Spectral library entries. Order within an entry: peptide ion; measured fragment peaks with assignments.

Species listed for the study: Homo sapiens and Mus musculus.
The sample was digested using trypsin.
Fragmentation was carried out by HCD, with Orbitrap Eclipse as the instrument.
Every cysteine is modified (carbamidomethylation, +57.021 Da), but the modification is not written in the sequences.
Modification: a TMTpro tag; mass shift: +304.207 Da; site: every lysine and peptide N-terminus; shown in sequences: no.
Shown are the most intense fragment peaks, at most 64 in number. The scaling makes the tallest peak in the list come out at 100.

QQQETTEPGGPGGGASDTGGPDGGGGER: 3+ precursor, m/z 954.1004
peak_mz:155.0812; intensity:18; id:internal PG
peak_mz:158.0921; intensity:5; id:y(1)-NH3
peak_mz:167.0812; intensity:5
peak_mz:172.1077; intensity:6
peak_mz:175.1186; intensity:19; id:y(1)
peak_mz:181.4790; intensity:18
peak_mz:185.0919; intensity:9; id:internal PD-CO
peak_mz:195.0761; intensity:6
peak_mz:212.1027; intensity:26; id:internal PGG
peak_mz:213.0867; intensity:7; id:internal PD
peak_mz:224.1024; intensity:4
peak_mz:230.1698; intensity:4
peak_mz:240.0975; intensity:11
peak_mz:241.0815; intensity:4
peak_mz:241.1293; intensity:4
peak_mz:269.1241; intensity:19; id:internal GGPG
peak_mz:270.1080; intensity:7; id:internal GPD
peak_mz:281.1241; intensity:5
peak_mz:281.1691; intensity:9
peak_mz:289.6821; intensity:4
peak_mz:305.2143; intensity:11; id:intact tag
peak_mz:312.1663; intensity:8
peak_mz:322.2409; intensity:4
peak_mz:326.1459; intensity:9
peak_mz:327.1295; intensity:5; id:internal GGPD
peak_mz:340.1615; intensity:4; id:internal PGGGA
peak_mz:345.1984; intensity:4
peak_mz:366.1770; intensity:4; id:internal PGGPG
peak_mz:401.1775; intensity:5; id:y(9)^2
peak_mz:405.2778; intensity:10; id:a(1)
peak_mz:418.2038; intensity:6; id:y(4)
peak_mz:433.2728; intensity:59; id:b(1)
peak_mz:450.2994; intensity:6
peak_mz:475.2262; intensity:5; id:y(5)
peak_mz:515.2209; intensity:9; id:y(6)-NH3
peak_mz:524.2101; intensity:4
peak_mz:532.2472; intensity:100; id:y(6)
peak_mz:533.3360; intensity:7; id:a(2)
peak_mz:542.2206; intensity:8
peak_mz:544.3054; intensity:4; id:b(2)-NH3
peak_mz:561.3314; intensity:39; id:b(2)
peak_mz:578.3581; intensity:5
peak_mz:661.3948; intensity:8; id:a(3)
peak_mz:689.3896; intensity:24; id:b(3)
peak_mz:744.3271; intensity:12; id:y(8)
peak_mz:790.4366; intensity:8; id:a(4)
peak_mz:801.3483; intensity:12; id:y(9)
peak_mz:818.4322; intensity:30; id:b(4)
peak_mz:858.3689; intensity:26; id:y(10)
peak_mz:901.4695; intensity:4; id:b(5)-H2O
peak_mz:919.4797; intensity:12; id:b(5)
peak_mz:959.4166; intensity:51; id:y(11)
peak_mz:1002.5162; intensity:10; id:b(6)-H2O
peak_mz:1020.5266; intensity:8; id:b(6)
peak_mz:1074.4436; intensity:11; id:y(12)
peak_mz:1131.5591; intensity:7; id:b(7)-H2O
peak_mz:1149.5691; intensity:12; id:b(7)
peak_mz:1161.4760; intensity:20; id:y(13)
peak_mz:1232.5120; intensity:8; id:y(14)
peak_mz:1289.5328; intensity:9; id:y(15)
peak_mz:1346.5568; intensity:8; id:y(16)
peak_mz:1403.5769; intensity:11; id:y(17)
peak_mz:1500.6306; intensity:8; id:y(18)
peak_mz:1711.7206; intensity:7; id:y(21)
Probability correct: 99%

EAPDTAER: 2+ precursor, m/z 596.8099
peak_mz:158.0925; intensity:8; id:y(1)-NH3
peak_mz:173.0922; intensity:6; id:internal TA
peak_mz:175.1191; intensity:51; id:y(1)
peak_mz:181.4789; intensity:4
peak_mz:201.0871; intensity:3; id:internal AE
peak_mz:213.0872; intensity:7; id:internal PD
peak_mz:226.1188; intensity:3
peak_mz:230.1705; intensity:2
peak_mz:233.1805; intensity:5
peak_mz:269.1248; intensity:7
peak_mz:270.1088; intensity:3
peak_mz:284.1246; intensity:3; id:internal APD
peak_mz:287.1354; intensity:7; id:y(2)-NH3
peak_mz:296.1245; intensity:7; id:internal PDT-H2O
peak_mz:302.1351; intensity:3; id:internal TAE
peak_mz:304.1620; intensity:4; id:y(2)
peak_mz:305.2149; intensity:3; id:intact tag
peak_mz:314.1351; intensity:9; id:internal PDT
peak_mz:340.1622; intensity:3
peak_mz:341.1463; intensity:2
peak_mz:358.1727; intensity:4; id:y(3)-NH3
peak_mz:367.1619; intensity:6
peak_mz:375.1993; intensity:7; id:y(3)
peak_mz:385.1724; intensity:8; id:internal APDT
peak_mz:406.2628; intensity:5; id:a(1)
peak_mz:432.2208; intensity:8
peak_mz:434.2576; intensity:25; id:b(1)
peak_mz:456.2094; intensity:2
peak_mz:458.2366; intensity:4; id:y(4)-H2O
peak_mz:459.2205; intensity:5; id:y(4)-NH3
peak_mz:476.2471; intensity:100; id:y(4)
peak_mz:477.2999; intensity:4; id:a(2)
peak_mz:496.2048; intensity:3
peak_mz:505.2950; intensity:31; id:b(2)
peak_mz:514.2151; intensity:8; id:internal PDTAE
peak_mz:556.2380; intensity:3
peak_mz:574.2476; intensity:5; id:y(5)-NH3
peak_mz:585.2523; intensity:3
peak_mz:587.8043; intensity:3; id:prec-H2O^2
peak_mz:591.2740; intensity:3; id:y(5)
peak_mz:628.2944; intensity:5
peak_mz:653.2897; intensity:2
peak_mz:671.3004; intensity:11; id:y(6)-NH3
peak_mz:688.3267; intensity:15; id:y(6)
peak_mz:717.3746; intensity:28; id:b(4)
peak_mz:741.3534; intensity:2; id:y(7)-H2O
peak_mz:742.3375; intensity:7; id:y(7)-NH3
peak_mz:759.3638; intensity:42; id:y(7)
peak_mz:800.4117; intensity:5; id:b(5)-H2O
peak_mz:818.4224; intensity:8; id:b(5)
peak_mz:861.4639; intensity:2; id:a(6)
peak_mz:888.4065; intensity:3
peak_mz:889.4591; intensity:5; id:b(6)
peak_mz:942.4183; intensity:2
peak_mz:960.4399; intensity:5
peak_mz:963.4510; intensity:3
peak_mz:987.4525; intensity:2
peak_mz:988.4514; intensity:3
peak_mz:1013.4655; intensity:3
peak_mz:1014.4531; intensity:24
peak_mz:1017.4621; intensity:10
peak_mz:1031.4775; intensity:76
peak_mz:1032.4767; intensity:83
peak_mz:1060.4733; intensity:5
Probability correct: 99%

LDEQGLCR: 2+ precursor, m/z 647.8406
peak_mz:136.0757; intensity:17
peak_mz:158.0924; intensity:12; id:y(1)-NH3
peak_mz:175.1190; intensity:47; id:y(1)
peak_mz:181.4783; intensity:14
peak_mz:230.1703; intensity:13
peak_mz:233.1804; intensity:9
peak_mz:245.0769; intensity:5
peak_mz:275.1173; intensity:6
peak_mz:297.1196; intensity:5
peak_mz:305.2146; intensity:16; id:intact tag
peak_mz:318.1233; intensity:30; id:y(2)-NH3
peak_mz:321.1560; intensity:8
peak_mz:335.1498; intensity:9; id:y(2)
peak_mz:338.1825; intensity:4
peak_mz:362.2362; intensity:5
peak_mz:390.3040; intensity:7; id:a(1)
peak_mz:406.2625; intensity:7
peak_mz:418.2987; intensity:14; id:b(1)
peak_mz:430.1571; intensity:7; id:internal DEQG
peak_mz:431.2071; intensity:6; id:y(3)-NH3
peak_mz:433.2733; intensity:5
peak_mz:451.3202; intensity:8
peak_mz:488.2289; intensity:7; id:y(4)-NH3
peak_mz:505.2553; intensity:12; id:y(4)
peak_mz:519.3466; intensity:7
peak_mz:533.3257; intensity:27; id:b(2)
peak_mz:615.3030; intensity:6
peak_mz:616.2870; intensity:10; id:y(5)-NH3
peak_mz:633.3137; intensity:36; id:y(5)
peak_mz:634.3738; intensity:5; id:a(3)
peak_mz:662.3681; intensity:13; id:b(3)
peak_mz:675.3095; intensity:4
peak_mz:744.3462; intensity:9; id:y(6)-H2O
peak_mz:745.3297; intensity:5; id:y(6)-NH3
peak_mz:762.3559; intensity:100; id:y(6)
peak_mz:776.4469; intensity:7
peak_mz:790.4263; intensity:10; id:b(4)
peak_mz:794.4578; intensity:8
peak_mz:847.4474; intensity:30; id:b(5)
peak_mz:860.3558; intensity:8; id:y(7)-NH3
peak_mz:862.5308; intensity:7
peak_mz:877.3825; intensity:16; id:y(7)
peak_mz:932.5356; intensity:5; id:a(6)
peak_mz:960.5312; intensity:8; id:b(6)
peak_mz:990.4724; intensity:6
peak_mz:1047.4894; intensity:6
peak_mz:1062.5083; intensity:7
peak_mz:1065.5131; intensity:14
peak_mz:1070.5875; intensity:4
peak_mz:1089.5347; intensity:5
peak_mz:1115.5459; intensity:5
peak_mz:1116.5179; intensity:26
peak_mz:1119.5305; intensity:7
peak_mz:1120.5295; intensity:17
peak_mz:1121.5310; intensity:18
peak_mz:1122.5331; intensity:30
peak_mz:1133.5472; intensity:89
peak_mz:1133.6572; intensity:5
peak_mz:1137.5531; intensity:52
peak_mz:1138.5538; intensity:73
peak_mz:1139.5587; intensity:100
peak_mz:1162.5417; intensity:6
peak_mz:1165.5458; intensity:5
peak_mz:1166.5461; intensity:6
Probability correct: 99%

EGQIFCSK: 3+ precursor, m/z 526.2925
peak_mz:120.0807; intensity:45; id:imm. F
peak_mz:143.1178; intensity:3
peak_mz:149.5896; intensity:3
peak_mz:149.5947; intensity:4
peak_mz:149.5993; intensity:3
peak_mz:149.6041; intensity:8
peak_mz:149.6095; intensity:9
peak_mz:149.6147; intensity:5
peak_mz:149.6192; intensity:3
peak_mz:149.6242; intensity:4
peak_mz:165.1021; intensity:6
peak_mz:173.1284; intensity:3
peak_mz:174.0583; intensity:8
peak_mz:181.4754; intensity:13
peak_mz:202.0862; intensity:7
peak_mz:226.1186; intensity:3
peak_mz:230.0811; intensity:16
peak_mz:230.1702; intensity:12
peak_mz:232.1767; intensity:4
peak_mz:233.1802; intensity:7
peak_mz:246.1271; intensity:4
peak_mz:286.6537; intensity:6
peak_mz:289.0853; intensity:18
peak_mz:305.2145; intensity:17; id:intact tag
peak_mz:344.1244; intensity:8
peak_mz:360.1225; intensity:6
peak_mz:376.2517; intensity:11
peak_mz:388.2878; intensity:6
peak_mz:406.2620; intensity:4; id:a(1)
peak_mz:419.2938; intensity:3
peak_mz:434.2571; intensity:25; id:b(1)
peak_mz:447.2889; intensity:24
peak_mz:450.3174; intensity:8
peak_mz:451.3201; intensity:78; id:y(1)
peak_mz:467.1564; intensity:5
peak_mz:491.2785; intensity:15; id:b(2)
peak_mz:508.3051; intensity:21
peak_mz:508.3414; intensity:17
peak_mz:521.2892; intensity:3
peak_mz:538.3521; intensity:39; id:y(2)
peak_mz:546.3572; intensity:9
peak_mz:550.3884; intensity:8
peak_mz:564.4039; intensity:12
peak_mz:579.3602; intensity:10
peak_mz:589.3630; intensity:4
peak_mz:591.3423; intensity:21; id:a(3)
peak_mz:618.3341; intensity:5
peak_mz:619.3370; intensity:100; id:b(3)
peak_mz:633.3887; intensity:6
peak_mz:672.4003; intensity:4
peak_mz:679.4313; intensity:3
peak_mz:681.3188; intensity:5
peak_mz:690.4102; intensity:13
peak_mz:698.3825; intensity:25; id:y(3)
peak_mz:704.4258; intensity:13; id:a(4)
peak_mz:724.4348; intensity:4
peak_mz:732.4209; intensity:29; id:b(4)
peak_mz:738.3411; intensity:15
peak_mz:823.4318; intensity:3
peak_mz:824.4327; intensity:3
peak_mz:845.4497; intensity:7; id:y(4)
peak_mz:851.4257; intensity:3
peak_mz:852.4271; intensity:3
peak_mz:879.4880; intensity:4; id:b(5)
Probability correct: 99%